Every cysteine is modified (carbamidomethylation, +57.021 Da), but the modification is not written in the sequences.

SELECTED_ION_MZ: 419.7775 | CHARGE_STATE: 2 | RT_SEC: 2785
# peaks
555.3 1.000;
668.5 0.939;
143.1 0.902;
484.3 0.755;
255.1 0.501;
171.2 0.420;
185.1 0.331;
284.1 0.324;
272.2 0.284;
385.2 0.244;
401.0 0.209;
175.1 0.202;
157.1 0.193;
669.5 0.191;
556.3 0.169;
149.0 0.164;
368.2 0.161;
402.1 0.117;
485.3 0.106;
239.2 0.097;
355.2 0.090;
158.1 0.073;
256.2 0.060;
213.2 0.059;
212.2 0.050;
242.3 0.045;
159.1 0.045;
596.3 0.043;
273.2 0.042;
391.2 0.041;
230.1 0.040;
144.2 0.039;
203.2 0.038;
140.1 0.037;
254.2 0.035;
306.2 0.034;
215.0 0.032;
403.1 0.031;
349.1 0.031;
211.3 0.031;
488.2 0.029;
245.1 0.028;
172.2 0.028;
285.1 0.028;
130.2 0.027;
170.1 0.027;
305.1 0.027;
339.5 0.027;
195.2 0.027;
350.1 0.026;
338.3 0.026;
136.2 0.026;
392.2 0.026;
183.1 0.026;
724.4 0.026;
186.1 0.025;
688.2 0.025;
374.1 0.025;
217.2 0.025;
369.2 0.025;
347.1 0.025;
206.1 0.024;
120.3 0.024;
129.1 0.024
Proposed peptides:
- AVLAVLPR: firm
Calculated mass: 837.5436 Da
Share of listed intensity explained: 74%
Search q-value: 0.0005
Protein: Probable rRNA-processing protein EBP2 (EBNA1BP2, Q99848)
Organism: Homo sapiens
Peak identities:
175.1 → y1+
272.2 → y2+
385.2 → y3+
484.3 → y4+
555.3 → y5+
668.5 → y6+
171.2 → b2+
284.1 → b3+
355.2 → b4+
157.1 → y1-H2O+
254.2 → y2-H2O+
255.1 → y2-NH3+
368.2 → y3-NH3+
143.1 → a2+
369.2 → y3-NH3+ M+1
485.3 → y4+ M+1
556.3 → y5+ M+1
669.5 → y6+ M+1

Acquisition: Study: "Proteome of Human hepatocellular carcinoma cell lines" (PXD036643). Species of origin: Homo sapiens. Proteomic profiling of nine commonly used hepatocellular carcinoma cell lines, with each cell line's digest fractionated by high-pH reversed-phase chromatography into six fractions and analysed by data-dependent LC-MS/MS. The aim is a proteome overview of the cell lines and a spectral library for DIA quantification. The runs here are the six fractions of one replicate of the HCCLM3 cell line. The sample: run type: fraction series; strain: HCCLM3; material: cultured cells; health: hepatocellular carcinoma; medium: DMEM with 10% fetal bovine serum; extract: whole-cell lysate tryptic peptides, high-pH reversed-phase fractionated; fraction: 6. Digestion protease: trypsin. The instrument in this experiment was Q Exactive HF; ions were fragmented by HCD. MS2 resolution: low (0.5 m/z tolerance).